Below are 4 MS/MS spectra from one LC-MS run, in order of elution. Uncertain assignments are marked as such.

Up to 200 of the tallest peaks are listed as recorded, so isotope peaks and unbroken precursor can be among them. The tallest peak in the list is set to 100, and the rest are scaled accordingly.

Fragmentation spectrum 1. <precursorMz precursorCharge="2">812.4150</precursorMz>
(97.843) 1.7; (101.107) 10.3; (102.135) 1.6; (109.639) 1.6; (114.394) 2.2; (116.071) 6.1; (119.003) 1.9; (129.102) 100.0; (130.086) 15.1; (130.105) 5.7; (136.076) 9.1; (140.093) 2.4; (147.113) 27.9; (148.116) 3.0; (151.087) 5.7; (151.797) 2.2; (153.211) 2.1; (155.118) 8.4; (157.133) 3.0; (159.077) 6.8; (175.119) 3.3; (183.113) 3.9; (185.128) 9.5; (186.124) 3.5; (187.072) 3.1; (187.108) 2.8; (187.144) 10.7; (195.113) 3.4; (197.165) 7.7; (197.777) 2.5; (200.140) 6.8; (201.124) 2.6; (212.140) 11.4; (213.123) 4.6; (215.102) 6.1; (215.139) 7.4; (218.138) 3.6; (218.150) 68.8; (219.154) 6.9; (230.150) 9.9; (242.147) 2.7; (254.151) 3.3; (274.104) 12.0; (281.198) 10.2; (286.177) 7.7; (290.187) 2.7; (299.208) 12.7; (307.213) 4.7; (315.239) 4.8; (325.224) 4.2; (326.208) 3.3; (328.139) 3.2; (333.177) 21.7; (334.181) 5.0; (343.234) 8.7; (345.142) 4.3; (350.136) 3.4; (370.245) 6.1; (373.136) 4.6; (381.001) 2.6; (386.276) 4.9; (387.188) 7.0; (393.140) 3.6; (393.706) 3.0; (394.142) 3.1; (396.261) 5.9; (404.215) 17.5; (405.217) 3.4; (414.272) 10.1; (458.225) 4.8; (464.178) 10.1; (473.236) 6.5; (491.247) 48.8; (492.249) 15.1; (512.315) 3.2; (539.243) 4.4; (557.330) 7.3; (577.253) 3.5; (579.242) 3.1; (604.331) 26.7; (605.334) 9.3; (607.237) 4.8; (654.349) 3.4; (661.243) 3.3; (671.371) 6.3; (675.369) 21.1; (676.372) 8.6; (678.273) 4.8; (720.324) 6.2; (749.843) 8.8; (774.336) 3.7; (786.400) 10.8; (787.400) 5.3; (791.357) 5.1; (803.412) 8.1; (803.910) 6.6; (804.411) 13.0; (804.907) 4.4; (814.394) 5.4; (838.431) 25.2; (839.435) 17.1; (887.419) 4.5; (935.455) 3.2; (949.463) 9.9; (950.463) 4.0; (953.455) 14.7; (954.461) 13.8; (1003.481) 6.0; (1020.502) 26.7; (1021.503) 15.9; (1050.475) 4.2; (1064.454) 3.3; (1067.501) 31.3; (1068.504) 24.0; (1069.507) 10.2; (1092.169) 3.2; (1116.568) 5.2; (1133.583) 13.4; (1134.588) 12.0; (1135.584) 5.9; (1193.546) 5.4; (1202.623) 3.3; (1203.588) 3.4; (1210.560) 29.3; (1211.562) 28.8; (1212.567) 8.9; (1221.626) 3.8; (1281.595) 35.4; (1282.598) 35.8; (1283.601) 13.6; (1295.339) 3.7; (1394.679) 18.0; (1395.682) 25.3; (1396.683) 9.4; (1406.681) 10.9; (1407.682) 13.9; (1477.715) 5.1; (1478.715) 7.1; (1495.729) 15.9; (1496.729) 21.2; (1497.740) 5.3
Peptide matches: unidentified

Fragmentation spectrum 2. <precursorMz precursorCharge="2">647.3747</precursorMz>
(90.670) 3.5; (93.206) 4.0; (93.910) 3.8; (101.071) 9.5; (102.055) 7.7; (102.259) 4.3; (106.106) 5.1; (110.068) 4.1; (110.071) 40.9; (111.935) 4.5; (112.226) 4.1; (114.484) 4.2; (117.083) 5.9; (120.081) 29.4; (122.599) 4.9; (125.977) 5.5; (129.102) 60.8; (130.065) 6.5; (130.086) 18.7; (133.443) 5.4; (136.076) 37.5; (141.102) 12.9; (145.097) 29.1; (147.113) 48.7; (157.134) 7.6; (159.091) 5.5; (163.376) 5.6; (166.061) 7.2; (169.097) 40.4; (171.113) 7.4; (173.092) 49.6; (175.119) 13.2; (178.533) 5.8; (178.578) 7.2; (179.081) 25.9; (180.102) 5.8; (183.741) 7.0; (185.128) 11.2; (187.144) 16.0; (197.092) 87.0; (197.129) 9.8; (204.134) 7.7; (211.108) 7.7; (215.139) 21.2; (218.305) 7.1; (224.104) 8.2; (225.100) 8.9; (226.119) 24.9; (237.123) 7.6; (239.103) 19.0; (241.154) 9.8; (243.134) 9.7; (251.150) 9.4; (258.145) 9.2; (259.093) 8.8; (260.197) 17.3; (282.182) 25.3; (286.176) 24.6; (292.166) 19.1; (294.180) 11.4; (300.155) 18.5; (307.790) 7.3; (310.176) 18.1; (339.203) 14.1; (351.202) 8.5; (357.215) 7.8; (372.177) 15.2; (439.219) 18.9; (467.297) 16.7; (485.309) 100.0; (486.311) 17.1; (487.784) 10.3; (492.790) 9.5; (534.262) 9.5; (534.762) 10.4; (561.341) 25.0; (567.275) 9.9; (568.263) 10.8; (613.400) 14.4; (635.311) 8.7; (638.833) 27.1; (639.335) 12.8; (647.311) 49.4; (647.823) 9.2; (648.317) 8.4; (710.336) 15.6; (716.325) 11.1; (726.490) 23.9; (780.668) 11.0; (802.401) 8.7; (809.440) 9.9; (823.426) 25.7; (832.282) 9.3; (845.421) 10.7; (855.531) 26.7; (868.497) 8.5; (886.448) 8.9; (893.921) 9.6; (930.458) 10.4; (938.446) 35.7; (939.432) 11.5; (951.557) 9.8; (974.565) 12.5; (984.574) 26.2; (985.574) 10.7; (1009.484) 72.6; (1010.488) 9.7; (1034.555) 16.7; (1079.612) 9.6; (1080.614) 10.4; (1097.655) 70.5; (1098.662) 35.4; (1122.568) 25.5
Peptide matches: unassigned

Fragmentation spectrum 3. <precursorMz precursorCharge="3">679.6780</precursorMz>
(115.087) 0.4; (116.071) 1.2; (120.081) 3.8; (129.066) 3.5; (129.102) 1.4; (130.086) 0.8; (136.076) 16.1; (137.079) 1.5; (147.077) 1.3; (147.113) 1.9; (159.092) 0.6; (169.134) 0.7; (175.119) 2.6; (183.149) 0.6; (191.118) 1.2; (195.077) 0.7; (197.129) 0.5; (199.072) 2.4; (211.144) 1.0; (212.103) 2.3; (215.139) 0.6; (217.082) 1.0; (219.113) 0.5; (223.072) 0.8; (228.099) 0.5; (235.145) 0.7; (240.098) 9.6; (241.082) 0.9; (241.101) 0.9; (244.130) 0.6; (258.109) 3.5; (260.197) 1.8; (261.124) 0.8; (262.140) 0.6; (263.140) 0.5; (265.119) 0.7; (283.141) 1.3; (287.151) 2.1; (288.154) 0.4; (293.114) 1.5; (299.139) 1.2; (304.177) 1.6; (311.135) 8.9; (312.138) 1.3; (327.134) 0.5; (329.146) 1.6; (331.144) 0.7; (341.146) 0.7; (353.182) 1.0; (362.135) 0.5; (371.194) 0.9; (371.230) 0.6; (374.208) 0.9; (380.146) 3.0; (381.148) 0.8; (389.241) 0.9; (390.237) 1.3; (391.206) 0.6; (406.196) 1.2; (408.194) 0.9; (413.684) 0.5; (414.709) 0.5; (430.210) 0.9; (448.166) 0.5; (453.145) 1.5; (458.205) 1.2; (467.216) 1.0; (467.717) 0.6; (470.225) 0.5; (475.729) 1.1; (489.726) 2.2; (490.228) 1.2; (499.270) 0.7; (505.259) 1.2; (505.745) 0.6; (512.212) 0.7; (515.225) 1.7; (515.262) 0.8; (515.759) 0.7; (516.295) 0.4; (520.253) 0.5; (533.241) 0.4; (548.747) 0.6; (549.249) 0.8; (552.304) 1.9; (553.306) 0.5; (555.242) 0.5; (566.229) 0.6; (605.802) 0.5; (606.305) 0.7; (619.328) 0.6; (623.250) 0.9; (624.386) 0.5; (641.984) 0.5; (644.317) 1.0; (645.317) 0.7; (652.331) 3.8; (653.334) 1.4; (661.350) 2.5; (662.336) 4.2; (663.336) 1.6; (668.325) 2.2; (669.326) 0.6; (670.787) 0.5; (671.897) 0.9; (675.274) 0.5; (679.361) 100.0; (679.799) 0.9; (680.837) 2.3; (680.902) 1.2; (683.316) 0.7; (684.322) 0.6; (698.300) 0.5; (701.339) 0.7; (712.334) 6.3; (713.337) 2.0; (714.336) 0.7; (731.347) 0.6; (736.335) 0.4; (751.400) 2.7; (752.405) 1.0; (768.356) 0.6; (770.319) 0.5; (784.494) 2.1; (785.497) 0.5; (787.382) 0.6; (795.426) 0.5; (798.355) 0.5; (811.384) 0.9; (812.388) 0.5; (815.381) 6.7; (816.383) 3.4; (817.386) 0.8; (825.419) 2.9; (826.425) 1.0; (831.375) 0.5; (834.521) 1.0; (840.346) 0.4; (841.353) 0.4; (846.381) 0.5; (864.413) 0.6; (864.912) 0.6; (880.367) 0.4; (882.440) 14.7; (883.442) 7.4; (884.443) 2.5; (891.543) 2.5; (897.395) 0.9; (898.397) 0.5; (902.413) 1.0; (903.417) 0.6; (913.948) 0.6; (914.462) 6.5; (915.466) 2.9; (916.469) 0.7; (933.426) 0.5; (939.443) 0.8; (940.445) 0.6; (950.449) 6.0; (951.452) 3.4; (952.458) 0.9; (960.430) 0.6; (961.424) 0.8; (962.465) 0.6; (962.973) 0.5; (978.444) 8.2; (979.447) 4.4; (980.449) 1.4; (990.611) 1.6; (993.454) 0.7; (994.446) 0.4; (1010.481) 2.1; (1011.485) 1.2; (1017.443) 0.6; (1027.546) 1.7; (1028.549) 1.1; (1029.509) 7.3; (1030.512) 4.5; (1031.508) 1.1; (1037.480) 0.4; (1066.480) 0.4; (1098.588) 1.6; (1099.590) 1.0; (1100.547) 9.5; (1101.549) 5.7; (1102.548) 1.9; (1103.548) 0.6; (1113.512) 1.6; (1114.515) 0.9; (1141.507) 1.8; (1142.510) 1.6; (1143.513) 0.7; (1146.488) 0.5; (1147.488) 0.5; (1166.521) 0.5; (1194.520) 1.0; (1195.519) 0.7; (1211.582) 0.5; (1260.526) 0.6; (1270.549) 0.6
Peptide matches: no reliable match

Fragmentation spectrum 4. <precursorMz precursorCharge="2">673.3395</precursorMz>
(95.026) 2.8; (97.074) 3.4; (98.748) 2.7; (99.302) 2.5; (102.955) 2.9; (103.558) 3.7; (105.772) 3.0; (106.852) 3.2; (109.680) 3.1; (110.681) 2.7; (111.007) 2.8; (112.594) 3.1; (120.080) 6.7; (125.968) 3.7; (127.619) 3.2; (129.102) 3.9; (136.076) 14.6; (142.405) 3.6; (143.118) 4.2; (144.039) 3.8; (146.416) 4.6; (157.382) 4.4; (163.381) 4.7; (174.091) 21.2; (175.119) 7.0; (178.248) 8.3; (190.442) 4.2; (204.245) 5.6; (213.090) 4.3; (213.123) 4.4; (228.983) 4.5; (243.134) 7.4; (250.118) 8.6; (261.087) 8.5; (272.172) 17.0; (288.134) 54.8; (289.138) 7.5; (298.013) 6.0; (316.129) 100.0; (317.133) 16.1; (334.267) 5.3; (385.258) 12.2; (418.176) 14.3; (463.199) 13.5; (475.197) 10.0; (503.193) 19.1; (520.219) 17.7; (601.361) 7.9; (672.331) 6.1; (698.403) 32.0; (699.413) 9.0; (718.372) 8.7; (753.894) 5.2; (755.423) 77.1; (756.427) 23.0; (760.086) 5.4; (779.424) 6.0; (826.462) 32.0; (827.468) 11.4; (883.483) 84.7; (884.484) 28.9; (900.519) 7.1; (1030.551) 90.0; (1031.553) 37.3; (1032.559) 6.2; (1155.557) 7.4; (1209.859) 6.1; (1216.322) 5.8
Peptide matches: no reliable match

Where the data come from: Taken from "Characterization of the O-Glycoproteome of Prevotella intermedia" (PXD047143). This one is from Prevotella intermedia ATCC 25611 = DSM 20706. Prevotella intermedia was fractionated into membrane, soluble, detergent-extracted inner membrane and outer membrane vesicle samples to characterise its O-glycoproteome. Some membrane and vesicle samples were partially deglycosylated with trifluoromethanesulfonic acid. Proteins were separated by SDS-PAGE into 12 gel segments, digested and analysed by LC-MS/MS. The sample: strain: ATCC 25611. Digestion enzyme: trypsin. The instrument used was Orbitrap Fusion Lumos.